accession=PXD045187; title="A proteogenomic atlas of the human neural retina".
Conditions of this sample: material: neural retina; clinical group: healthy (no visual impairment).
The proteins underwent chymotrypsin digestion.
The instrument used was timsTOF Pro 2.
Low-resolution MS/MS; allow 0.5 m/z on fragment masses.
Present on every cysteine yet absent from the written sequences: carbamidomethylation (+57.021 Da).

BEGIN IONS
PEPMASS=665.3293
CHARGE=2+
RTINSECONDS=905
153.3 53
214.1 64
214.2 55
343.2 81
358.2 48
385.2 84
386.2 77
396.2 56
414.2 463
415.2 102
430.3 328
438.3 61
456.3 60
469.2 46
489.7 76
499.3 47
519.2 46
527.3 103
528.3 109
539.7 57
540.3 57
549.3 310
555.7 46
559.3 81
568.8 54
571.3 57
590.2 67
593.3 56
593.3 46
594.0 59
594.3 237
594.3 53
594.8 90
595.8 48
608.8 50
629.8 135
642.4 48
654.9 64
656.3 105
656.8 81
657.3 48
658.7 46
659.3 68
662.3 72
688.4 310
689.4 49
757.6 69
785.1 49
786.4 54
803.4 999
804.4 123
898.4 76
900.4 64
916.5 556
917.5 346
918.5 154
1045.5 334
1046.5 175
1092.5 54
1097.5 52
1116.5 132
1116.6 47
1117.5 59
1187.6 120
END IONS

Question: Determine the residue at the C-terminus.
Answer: Lysine, K.

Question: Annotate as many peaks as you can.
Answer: 214.1 is b(3), 396.2 is b(5)-H2O, 414.2 is b(5), 415.2 is b(5) isotope, 430.3 is y(4), 499.3 is a(6), 527.3 is b(6), 559.3 is y(5), 594.3 is y(11)++, 629.8 is y(12)++, 642.4 is b(7), 656.3 is prec-H2O++, 688.4 is y(6), 689.4 is y(6) isotope, 786.4 is y(7)-NH3, 803.4 is y(7), 804.4 is y(7) isotope, 898.4 is y(8)-H2O, 900.4 is b(9), 916.5 is y(8), 917.5 is y(8) isotope, 1045.5 is y(9), 1046.5 is y(9) isotope, 1116.5 is y(10), 1187.6 is y(11)

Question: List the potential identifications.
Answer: AAAAEIDEEPVSK
Conf.: 99%

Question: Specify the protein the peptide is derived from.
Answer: Nascent polypeptide-associated complex subunit alpha (NACA, Q13765), residues 54 to 66.

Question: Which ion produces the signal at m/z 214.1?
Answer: It is b(3) at m/z 214.1: the first 3 residues (AAA), charge 1+.

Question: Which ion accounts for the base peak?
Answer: The ion at m/z 803.4 is y(7), corresponding to the last 7 residues (DEEPVSK), charge 1+.